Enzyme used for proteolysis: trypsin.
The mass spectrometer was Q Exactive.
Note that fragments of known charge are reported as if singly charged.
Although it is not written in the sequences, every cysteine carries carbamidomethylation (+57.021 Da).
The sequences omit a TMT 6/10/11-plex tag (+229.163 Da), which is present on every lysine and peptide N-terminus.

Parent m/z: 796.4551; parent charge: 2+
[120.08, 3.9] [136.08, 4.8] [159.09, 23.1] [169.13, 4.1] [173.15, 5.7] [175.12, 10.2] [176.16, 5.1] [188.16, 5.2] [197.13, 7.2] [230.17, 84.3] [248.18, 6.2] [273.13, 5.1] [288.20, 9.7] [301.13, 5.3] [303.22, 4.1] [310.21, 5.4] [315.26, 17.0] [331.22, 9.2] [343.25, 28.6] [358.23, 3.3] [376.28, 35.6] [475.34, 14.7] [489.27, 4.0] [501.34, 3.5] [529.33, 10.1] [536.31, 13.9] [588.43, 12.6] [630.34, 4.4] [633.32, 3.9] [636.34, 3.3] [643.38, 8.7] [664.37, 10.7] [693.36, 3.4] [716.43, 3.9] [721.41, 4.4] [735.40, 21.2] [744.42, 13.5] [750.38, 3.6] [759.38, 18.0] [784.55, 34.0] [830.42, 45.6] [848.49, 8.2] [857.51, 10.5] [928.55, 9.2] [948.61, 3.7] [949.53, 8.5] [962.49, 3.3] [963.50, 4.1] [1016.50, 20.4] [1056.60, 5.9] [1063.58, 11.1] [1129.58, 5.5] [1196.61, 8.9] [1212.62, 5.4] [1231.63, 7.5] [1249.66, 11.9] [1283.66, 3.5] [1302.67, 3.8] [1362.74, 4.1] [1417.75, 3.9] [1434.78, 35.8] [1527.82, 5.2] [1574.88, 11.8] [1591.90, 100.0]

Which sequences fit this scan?
  LWNTLAQCK (99%)

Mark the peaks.
1591.90: p
230.17: intact tag
376.28: y1
343.25: b1
159.09: W immonium
735.40: y4
315.26: a1
536.31: y2
744.42: b4
1249.66: y8
1063.58: y7
664.37: y3
857.51: b5
529.33: b2
928.55: b6
643.38: b3
949.53: y6
848.49: y5
1056.60: b7
716.43: a4
501.34: a2

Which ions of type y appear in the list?
y1, y2, y3, y4, y5, y6, y7 and y8.

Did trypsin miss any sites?
There are none.

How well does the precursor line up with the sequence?
With a calculated m/z of 796.4552, the error comes to -0.1 ppm.